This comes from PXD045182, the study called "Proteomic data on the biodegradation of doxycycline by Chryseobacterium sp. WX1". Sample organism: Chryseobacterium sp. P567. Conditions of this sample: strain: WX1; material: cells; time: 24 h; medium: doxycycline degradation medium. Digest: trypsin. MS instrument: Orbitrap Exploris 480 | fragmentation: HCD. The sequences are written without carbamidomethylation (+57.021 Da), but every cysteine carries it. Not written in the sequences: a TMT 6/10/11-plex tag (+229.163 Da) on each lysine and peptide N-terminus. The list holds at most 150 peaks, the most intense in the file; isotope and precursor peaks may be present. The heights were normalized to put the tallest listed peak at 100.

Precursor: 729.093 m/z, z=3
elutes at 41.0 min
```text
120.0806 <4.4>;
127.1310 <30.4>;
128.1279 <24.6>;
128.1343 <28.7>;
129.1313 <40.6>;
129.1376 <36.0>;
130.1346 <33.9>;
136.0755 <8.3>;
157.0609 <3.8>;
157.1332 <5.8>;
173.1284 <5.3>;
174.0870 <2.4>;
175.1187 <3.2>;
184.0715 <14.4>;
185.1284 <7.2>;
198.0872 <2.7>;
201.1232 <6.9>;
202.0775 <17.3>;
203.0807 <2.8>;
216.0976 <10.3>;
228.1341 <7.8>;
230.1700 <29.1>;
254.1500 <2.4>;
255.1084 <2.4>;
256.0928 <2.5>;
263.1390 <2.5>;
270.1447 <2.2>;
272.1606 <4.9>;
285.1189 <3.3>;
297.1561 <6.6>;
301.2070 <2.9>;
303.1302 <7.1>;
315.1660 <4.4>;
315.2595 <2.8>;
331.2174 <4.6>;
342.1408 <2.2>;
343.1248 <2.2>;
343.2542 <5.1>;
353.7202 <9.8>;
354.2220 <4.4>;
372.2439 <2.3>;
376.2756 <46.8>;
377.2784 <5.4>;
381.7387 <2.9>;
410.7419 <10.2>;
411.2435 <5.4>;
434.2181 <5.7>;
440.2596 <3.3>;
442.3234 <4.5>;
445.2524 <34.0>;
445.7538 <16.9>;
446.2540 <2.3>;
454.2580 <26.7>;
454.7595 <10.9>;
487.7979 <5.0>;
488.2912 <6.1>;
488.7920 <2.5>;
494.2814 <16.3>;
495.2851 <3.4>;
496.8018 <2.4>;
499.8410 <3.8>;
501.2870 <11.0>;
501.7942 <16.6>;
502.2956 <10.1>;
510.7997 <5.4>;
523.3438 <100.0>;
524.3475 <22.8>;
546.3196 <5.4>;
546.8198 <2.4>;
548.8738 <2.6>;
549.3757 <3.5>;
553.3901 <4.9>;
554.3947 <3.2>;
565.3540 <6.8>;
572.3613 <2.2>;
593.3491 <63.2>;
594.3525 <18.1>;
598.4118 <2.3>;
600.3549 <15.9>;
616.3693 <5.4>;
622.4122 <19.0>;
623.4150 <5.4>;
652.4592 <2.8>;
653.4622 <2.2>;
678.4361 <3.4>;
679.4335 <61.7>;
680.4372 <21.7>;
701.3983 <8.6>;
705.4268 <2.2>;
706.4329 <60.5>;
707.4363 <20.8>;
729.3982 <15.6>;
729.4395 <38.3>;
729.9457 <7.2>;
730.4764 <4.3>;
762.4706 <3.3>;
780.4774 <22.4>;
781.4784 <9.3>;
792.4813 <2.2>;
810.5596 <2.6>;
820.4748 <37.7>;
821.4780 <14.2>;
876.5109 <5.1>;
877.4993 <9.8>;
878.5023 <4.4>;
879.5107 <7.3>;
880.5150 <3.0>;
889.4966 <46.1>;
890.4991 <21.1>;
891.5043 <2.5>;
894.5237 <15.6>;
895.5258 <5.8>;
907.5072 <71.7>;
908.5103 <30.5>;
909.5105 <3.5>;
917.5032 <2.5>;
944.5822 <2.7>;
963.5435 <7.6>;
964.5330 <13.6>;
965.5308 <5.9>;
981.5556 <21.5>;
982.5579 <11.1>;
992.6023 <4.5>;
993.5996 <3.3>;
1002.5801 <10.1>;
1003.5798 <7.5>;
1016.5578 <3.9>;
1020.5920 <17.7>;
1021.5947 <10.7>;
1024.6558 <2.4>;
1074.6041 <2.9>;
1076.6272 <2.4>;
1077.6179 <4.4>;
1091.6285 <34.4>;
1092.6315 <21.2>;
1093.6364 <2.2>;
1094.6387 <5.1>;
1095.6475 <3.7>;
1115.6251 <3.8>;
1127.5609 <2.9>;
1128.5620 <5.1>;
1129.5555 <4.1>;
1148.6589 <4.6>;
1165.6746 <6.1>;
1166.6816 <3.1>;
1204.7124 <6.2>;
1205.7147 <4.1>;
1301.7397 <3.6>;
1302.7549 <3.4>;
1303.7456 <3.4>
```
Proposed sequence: TYVINSIALSNTGVFK, confident
PTMs: only the fixed ones
Intensity explained: 75%
Backbone bonds with an ion: 15 of 15
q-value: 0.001
Protein match: SusE outer membrane protein domain-containing protein (EU348_09375, A0A411DLY6)
Location: 288-303
Measured neutral mass: 2184.257 Da
Ion assignments: y1 376.28, y2 523.34, y3 622.41, y4 679.43, y5 780.48, y6 894.52, y7 981.56, y8 1094.64, y9 1165.67, b1 331.22, b2 494.28, b3 593.35, b4 706.43, b5 820.47, b6 907.51, b7 1020.59, b8 1091.63, b9 1204.71, y5-H2O 762.47, y5-H2O^2 381.74, y6-H2O 876.51, y6-NH3 877.50, y7-H2O 963.54, y7-NH3 964.53, y8-H2O 1076.63, y8-NH3 1077.62, y9-NH3 1148.66, b6-H2O 889.50, b7-H2O 1002.58, b8-NH3 1074.60, a3 565.35, a4 678.44, a5 792.48, a6 879.51, a7 992.60, int(IA-CO) 157.13, int(SI-CO) 173.13, int(IA) 185.13, int(NT-H2O) 198.09, int(SI) 201.12, int(NT) 216.10, int(IN) 228.13, int(SIA-H2O) 254.15, int(YV) 263.14, int(SIA) 272.16, int(SNT-H2O) 285.12, int(INS-H2O) 297.16, int(SNT) 303.13, int(INS) 315.17, immonium F 120.08, immonium Y 136.08, whole tag 230.17, reporter 127.13, reporter 128.13, reporter 128.13, reporter 129.13, reporter 129.14, reporter 130.13, y1 iso1 377.28, b2 iso1 495.29, y2 iso1 524.35, b3 iso1 594.35, y3 iso1 623.42, y4 iso1 680.44, b4 iso1 707.44, y5 iso1 781.48, b5 iso1 821.48, y6-NH3 iso1 878.50, a6 iso1 880.52, b6-H2O iso1 890.50, b6-H2O iso2 891.50, y6 iso1 895.53, b6 iso1 908.51, b6 iso2 909.51, y7-NH3 iso1 965.53, y7 iso1 982.56, a7 iso1 993.60, b7-H2O iso1 1003.58, b7 iso1 1021.59, b8 iso1 1092.63, b8 iso2 1093.64, y8 iso1 1095.65, y9 iso1 1166.68, b9 iso1 1205.71